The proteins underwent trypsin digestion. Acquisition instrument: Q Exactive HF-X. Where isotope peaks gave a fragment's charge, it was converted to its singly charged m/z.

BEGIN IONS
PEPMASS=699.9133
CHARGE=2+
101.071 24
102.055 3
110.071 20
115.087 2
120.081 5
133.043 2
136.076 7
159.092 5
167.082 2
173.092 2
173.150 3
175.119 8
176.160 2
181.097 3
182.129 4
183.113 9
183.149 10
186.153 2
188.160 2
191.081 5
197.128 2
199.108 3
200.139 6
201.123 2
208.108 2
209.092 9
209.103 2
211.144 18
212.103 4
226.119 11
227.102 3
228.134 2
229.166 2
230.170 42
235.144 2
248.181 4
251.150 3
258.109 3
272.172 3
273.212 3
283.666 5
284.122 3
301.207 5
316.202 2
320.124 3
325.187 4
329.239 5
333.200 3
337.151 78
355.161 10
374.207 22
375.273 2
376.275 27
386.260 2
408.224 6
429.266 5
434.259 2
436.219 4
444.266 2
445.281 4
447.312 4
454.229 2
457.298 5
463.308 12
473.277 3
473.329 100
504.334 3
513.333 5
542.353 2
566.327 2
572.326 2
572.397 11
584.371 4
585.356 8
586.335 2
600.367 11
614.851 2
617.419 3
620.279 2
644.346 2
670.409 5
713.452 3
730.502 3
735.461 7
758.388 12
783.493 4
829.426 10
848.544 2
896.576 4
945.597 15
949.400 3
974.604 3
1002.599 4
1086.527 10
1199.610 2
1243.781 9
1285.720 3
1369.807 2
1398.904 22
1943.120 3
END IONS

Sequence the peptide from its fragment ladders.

For the precursor at m/z 699.9133 in charge state 2+, the neutral mass is 1397.812 Da.

y series from the C-terminal end, starting value H2O + H+ (19.018):
y1 376.275: +357.257 = K(+229.16)
y2 473.329: +97.054 = P
y3 572.397: +99.068 = V
y4 735.461: +163.064 = Y
y5 848.544: +113.083 = L/I
y6 945.597: +97.053 = P
Spacing between the final y ion and MH+: 453.22 = a gap, left open

The b series goes from the N-terminus, and its starting value is a proton (1.007):
b2 227.102: +226.095 = a gap consistent with E + P
b3 355.161: +128.059 = Q
b4 454.229: +99.068 = V

These singly charged ions give only part of the sequence: [226.095 Da]QVPLYVPK(tmt). I and L are not distinguished.

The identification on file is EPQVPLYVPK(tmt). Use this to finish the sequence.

EP accounts for the 226.095 gap (calc. 226.095).
Total: 1397.812 Da calculated, 1397.812 Da from the precursor.

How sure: secure
Ions assigned:
| m/z | ion |
|---|---|
| 473.329 | y2 |
| 337.151 | b3-H2O |
| 230.170 | tag ion |
| 376.275 | y1 |
| 101.071 | Imm-Q |
| 374.207 | internal-PLY |
| 945.597 | y6 |
| 572.397 | y3 |
| 355.161 | b3 |
| 209.092 | b2-H2O |
| 735.461 | y4 |
| 136.076 | Imm-Y |
| 436.219 | b4-H2O |
| 325.187 | internal-PQV |
| 199.108 | a2 |
| 102.055 | a1 |
| 473.277 | internal-VPLY |
| 227.102 | b2 |
| 454.229 | b4 |
| 848.544 | y5 |